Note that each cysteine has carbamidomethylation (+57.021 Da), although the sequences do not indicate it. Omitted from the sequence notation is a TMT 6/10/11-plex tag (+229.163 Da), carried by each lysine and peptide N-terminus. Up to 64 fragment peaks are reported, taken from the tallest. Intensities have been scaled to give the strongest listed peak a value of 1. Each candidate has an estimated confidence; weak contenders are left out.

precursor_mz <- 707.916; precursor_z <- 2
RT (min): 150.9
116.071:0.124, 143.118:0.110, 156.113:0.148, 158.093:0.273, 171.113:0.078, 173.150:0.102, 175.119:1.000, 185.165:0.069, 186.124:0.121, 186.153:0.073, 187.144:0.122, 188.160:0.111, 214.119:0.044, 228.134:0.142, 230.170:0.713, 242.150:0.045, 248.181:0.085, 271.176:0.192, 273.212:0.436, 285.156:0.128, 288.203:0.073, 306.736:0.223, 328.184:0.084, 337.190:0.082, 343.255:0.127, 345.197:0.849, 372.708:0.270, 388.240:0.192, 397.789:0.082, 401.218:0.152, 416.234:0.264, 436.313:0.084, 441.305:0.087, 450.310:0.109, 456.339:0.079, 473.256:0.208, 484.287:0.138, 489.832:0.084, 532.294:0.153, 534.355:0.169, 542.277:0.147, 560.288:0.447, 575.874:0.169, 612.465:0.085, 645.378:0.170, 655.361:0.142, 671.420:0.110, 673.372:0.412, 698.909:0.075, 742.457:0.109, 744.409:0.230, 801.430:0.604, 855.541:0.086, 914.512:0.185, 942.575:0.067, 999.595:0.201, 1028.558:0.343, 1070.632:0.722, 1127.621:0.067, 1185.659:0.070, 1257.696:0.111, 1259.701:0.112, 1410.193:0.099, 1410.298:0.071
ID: DAGSIAGLNVLR
Probability correct: 99%
Elemental formula: C58[13C]4H108N17[15N]O19; Calculated mass: 1413.8143 Da; Explained intensity: 71%; Bonds covered: 11 of 11; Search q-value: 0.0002; Source protein: Heat shock protein 70 (EMIHUDRAFT_441734, R1DD63); Taxon: Emiliania huxleyi; Order taken from the database: none
Interpreted peaks:
175.119,y1
345.197,b1
1070.632,y11
230.170,intact tag
801.430,b7
560.288,b4
673.372,b5
1028.558,b9
158.093,y1-NH3
416.234,b2
744.409,b6
473.256,b3
999.595,y10
271.176,y2-NH3
388.240,a2
914.512,b8
645.378,a5
532.294,a4
542.277,b4-H2O
228.134,int(LN)
655.361,b5-H2O
484.287,y4-NH3
285.156,int(GLN)
186.124,int(NV-CO)
671.420,y6
143.118,int(GL-CO)
742.457,y7
855.541,y8
171.113,int(GL)
698.909,p-H2O^2
288.203,y2
942.575,y9
1127.621,b10
242.150,int(IAG)
214.119,int(NV)

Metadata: The sample material stems from Emiliania huxleyi. Peptides were produced with trypsin as the protease. Spectra were recorded on Q Exactive HF using HCD fragmentation.